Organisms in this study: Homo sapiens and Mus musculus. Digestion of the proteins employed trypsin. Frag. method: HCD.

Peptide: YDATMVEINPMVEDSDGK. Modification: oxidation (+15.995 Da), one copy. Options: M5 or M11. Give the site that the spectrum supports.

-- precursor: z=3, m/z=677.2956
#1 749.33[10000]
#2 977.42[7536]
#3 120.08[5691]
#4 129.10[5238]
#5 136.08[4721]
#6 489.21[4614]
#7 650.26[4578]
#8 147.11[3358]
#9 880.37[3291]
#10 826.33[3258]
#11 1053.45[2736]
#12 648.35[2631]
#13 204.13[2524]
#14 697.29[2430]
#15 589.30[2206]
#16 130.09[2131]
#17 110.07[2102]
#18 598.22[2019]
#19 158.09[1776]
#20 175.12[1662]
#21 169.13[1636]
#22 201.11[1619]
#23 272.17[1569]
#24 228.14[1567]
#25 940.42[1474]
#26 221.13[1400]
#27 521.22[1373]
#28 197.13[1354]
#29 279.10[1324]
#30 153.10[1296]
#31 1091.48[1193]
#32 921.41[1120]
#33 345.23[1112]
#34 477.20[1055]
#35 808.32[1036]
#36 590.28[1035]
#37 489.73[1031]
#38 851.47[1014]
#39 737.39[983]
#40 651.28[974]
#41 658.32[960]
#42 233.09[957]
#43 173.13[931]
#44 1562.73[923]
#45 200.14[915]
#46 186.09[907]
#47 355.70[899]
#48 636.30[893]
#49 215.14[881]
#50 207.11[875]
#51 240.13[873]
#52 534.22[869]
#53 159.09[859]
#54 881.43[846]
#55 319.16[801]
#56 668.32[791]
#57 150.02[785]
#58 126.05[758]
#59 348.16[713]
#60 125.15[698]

It is M5, and not M11, that fits y9²⁺ at 489.21, y8 at 880.37 and y9 at 977.42. Site = M5; peptide = YDATM[+15.9949]VEINPMVEDSDGK.

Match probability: 0.99
Explained peaks:
* 749.33 = y7
* 977.42 = y9
* 129.10 = y1-H2O
* 136.08 = Y immonium
* 489.21 = y9²⁺
* 650.26 = y6
* 147.11 = y1
* 880.37 = y8
* 826.33 = b7
* 1053.45 = b9
* 204.13 = y2
* 697.29 = b6
* 130.09 = y1-NH3
* 598.22 = b5
* 228.14 = internal-IN
* 521.22 = y5
* 279.10 = b2
* 1091.48 = y10
* 921.41 = b8-H2O
* 477.20 = internal-TM[+15.9949]VE
* 808.32 = b7-H2O
* 200.14 = internal-IN-CO
* 534.22 = b5-CH4SO
* 319.16 = y3